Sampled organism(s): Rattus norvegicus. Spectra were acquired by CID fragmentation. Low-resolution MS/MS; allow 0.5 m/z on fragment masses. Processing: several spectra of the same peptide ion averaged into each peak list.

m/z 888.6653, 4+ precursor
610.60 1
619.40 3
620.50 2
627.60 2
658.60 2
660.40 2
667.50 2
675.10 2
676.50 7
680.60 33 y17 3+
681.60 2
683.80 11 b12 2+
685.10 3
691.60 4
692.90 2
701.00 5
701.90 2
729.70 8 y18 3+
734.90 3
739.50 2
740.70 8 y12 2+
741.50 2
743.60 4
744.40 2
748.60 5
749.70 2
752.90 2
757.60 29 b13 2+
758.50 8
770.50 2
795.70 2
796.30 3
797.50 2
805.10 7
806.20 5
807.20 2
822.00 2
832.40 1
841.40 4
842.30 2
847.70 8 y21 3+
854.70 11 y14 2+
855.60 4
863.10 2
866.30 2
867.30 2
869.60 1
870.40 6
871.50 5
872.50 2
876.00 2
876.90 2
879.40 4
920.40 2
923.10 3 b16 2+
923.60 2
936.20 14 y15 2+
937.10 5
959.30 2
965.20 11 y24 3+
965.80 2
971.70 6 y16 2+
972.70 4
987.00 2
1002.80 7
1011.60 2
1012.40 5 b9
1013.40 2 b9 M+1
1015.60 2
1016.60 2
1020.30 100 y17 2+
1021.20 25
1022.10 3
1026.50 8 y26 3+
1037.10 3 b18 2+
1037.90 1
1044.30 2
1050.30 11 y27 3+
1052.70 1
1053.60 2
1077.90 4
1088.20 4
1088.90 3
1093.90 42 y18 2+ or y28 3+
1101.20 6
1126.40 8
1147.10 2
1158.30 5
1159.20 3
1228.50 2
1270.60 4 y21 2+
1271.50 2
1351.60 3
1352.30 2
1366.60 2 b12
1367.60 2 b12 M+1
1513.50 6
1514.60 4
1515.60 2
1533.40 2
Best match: LC(+57.02)MAALSHQPQEFPAYVEPTNDEIC(+57.02)EAFRK, probability 99%
Mods: carbamidomethylation on C2 and carbamidomethylation on C25 | Calculated monoisotopic mass: 3550.6319 Da | Cleavages seen: 10 of 29 | Protein match: Vitamin D-binding protein (Gc, P04276) | Residues: 121-150 | Taxon: Rattus norvegicus